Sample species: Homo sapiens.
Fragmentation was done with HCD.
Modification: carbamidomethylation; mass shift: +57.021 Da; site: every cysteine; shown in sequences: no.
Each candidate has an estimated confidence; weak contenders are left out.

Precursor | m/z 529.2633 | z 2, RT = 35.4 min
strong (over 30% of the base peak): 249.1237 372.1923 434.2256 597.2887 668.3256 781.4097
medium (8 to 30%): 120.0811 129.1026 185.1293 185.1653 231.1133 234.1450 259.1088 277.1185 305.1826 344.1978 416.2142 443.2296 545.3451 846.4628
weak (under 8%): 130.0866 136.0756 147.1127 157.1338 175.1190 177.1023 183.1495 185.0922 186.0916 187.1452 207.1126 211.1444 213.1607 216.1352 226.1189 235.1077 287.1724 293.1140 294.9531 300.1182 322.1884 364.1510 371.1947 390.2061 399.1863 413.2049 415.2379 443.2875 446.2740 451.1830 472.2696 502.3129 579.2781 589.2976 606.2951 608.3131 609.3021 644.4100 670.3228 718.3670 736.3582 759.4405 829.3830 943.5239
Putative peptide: EFLAYEASK - 0.99
Chemical formula: C49H72N10O16
Monoisotopic mass: 1056.5128 Da
Peak identities:
| m/z | ion |
|---|---|
| 147.1127 | y1 |
| 234.1450 | y2 |
| 305.1826 | y3 |
| 434.2256 | y4 |
| 597.2887 | y5 |
| 668.3256 | y6 |
| 781.4097 | y7 |
| 277.1185 | b2 |
| 390.2061 | b3 |
| 129.1026 | y1-18 |
| 130.0866 | y1-17 |
| 216.1352 | y2-18 |
| 287.1724 | y3-18 |
| 416.2142 | y4-18 |
| 579.2781 | y5-18 |
| 259.1088 | b2-18 |
| 372.1923 | b3-18 |
| 443.2296 | b4-18 |
| 606.2951 | b5-18 |
| 249.1237 | a2 |
| 157.1338 | int LA-28 |
| 185.1293 | int LA |
| 207.1126 | int AY-28 |
| 235.1077 | int AY |
| 293.1140 | int YE |
| 364.1510 | int AYE |
| 451.1830 | int YEAS |
| 120.0811 | immonium F |
| 136.0756 | immonium Y |